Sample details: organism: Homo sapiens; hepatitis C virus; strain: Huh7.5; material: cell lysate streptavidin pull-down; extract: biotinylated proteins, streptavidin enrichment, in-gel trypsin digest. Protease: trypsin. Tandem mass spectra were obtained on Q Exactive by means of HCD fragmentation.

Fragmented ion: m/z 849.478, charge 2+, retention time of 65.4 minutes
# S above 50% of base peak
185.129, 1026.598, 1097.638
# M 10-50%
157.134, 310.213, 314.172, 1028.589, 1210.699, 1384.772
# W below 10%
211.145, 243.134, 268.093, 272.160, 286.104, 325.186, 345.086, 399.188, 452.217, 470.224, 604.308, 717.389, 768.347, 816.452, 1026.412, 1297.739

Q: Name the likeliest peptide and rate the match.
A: ALESSIAPIVIFASNR(+10)
Reliability: 0.99

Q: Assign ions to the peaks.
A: y9 at 1026.598 | y10 at 1097.638 | b2 at 185.129 | a2 at 157.134 | y11 at 1210.699 | b3 at 314.172 | PIV internal at 310.213 | y13 at 1384.772 | y5 at 604.308 | b5-H2O at 470.224 | y7 at 816.452 | PI internal at 211.145 | y12 at 1297.739 | SIA internal at 272.160 | LE internal at 243.134 | y6 at 717.389